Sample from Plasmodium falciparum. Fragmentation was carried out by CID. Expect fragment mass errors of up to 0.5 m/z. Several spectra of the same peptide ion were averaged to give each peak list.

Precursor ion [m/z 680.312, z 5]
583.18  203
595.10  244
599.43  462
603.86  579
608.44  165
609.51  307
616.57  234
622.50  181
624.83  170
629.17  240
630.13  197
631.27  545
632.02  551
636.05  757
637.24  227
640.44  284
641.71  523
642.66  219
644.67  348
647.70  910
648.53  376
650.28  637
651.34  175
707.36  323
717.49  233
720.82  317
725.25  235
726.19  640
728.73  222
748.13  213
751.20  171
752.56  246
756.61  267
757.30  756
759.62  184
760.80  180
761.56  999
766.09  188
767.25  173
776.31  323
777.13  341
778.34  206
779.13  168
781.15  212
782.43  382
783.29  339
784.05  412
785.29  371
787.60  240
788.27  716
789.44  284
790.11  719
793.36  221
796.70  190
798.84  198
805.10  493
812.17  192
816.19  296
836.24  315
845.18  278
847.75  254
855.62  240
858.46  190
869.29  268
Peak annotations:
- y5, 608.44
- y7, 858.46
- y14^2, 845.18
- b6, 793.36
- b14^2, 855.62
Match: HINHYKNEQDTNNTHTPNHDEYSHNLPK [0.90]
Mods: none; Calculated mass: 3396.5256 Da; Explained intensity: 5%